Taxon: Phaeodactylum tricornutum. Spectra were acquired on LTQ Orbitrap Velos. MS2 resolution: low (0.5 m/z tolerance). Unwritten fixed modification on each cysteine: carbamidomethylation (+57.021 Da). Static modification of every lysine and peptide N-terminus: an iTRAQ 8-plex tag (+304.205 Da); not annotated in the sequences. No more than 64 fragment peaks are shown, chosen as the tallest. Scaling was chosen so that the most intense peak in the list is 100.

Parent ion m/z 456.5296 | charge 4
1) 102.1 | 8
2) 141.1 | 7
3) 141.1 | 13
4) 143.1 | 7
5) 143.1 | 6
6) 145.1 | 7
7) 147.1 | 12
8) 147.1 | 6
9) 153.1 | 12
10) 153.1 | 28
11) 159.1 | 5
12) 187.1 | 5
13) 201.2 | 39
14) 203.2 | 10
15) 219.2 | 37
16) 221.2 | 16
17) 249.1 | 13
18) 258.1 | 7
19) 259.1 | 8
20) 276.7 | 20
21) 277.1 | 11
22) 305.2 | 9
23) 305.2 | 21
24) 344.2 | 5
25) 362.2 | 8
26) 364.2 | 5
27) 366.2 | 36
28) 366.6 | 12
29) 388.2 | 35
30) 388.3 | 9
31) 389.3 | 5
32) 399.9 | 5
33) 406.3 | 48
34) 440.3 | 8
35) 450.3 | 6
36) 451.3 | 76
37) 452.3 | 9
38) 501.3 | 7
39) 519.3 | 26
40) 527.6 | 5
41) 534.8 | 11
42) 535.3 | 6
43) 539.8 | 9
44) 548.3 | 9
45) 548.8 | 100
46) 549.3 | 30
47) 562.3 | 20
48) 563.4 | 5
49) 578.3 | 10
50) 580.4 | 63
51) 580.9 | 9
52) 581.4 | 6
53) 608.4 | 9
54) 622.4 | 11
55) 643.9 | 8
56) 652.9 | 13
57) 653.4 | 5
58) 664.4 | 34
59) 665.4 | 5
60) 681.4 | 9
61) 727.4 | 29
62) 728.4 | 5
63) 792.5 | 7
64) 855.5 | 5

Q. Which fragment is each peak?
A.
451.3 y1 +K
664.4 y3 +VN
548.8 y4++ +K
366.2 y4+++
727.4 b3 +T[Phospho]LQ
580.4 b4++ +K
548.3 y2-NH3
501.3 b2-H3PO4
665.4 y3 13C
728.4 b3 13C

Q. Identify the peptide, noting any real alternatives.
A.
  T[Phospho]LQKVNK (99%)

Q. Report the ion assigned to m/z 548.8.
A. m/z 548.8 is due to y4++, that is, the last 4 residues (KVNK), charge 2+.

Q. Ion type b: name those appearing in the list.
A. b3 and b4.

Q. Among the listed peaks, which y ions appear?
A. y1, y3 and y4.